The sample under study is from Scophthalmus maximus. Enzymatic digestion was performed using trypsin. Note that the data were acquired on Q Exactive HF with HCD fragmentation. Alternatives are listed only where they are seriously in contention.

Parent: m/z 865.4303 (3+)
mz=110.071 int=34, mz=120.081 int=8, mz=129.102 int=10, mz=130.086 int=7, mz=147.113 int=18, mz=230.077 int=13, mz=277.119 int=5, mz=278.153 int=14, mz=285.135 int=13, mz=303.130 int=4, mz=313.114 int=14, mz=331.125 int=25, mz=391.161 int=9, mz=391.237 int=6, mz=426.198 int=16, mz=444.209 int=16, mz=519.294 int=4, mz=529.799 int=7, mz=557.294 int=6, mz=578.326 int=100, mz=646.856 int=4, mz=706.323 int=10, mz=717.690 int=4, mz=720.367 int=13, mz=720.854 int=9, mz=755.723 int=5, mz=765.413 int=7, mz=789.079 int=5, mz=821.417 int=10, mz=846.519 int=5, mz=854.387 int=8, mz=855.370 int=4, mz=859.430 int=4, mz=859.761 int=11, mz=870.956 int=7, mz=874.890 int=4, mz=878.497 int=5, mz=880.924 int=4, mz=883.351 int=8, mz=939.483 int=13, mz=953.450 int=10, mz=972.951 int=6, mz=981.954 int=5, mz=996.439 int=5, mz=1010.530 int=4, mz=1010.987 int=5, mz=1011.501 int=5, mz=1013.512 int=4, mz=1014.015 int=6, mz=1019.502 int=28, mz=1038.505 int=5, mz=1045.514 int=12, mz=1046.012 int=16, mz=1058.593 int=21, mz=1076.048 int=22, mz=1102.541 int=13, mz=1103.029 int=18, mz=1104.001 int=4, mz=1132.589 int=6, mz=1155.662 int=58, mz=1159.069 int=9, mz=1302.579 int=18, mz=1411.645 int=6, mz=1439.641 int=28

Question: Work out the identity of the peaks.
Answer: [(110.071, "imm. H"), (120.081, "imm. F"), (129.102, "y1-H2O"), (130.086, "y1-NH3"), (147.113, "y1"), (230.077, "b2"), (278.153, "y2"), (285.135, "FH internal"), (303.130, "a3"), (313.114, "b3-H2O"), (331.125, "b3"), (391.237, "y3"), (426.198, "b4-H2O"), (444.209, "b4"), (519.294, "y4"), (529.799, "y9^2+"), (557.294, "b5"), (578.326, "y10^2+"), (646.856, "y11^2+"), (789.079, "y20^3+"), (821.417, "y14^2+"), (846.519, "y7"), (854.387, "b7"), (859.430, "precursor-H2O^3+"), (859.761, "precursor-NH3^3+"), (870.956, "y15^2+"), (874.890, "b15^2+"), (939.483, "y16^2+"), (953.450, "b8"), (972.951, "b17-H2O^2+"), (981.954, "b17^2+"), (1010.987, "y17-NH3^2+"), (1019.502, "y17^2+"), (1038.505, "b18^2+"), (1058.593, "y9"), (1076.048, "y18^2+"), (1132.589, "y19^2+"), (1159.069, "b20^2+"), (1302.579, "b11"), (1411.645, "a12"), (1439.641, "b12")]

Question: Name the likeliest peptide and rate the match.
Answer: DNTLIC(cam)HVSDFHPPDITIQLMK 99%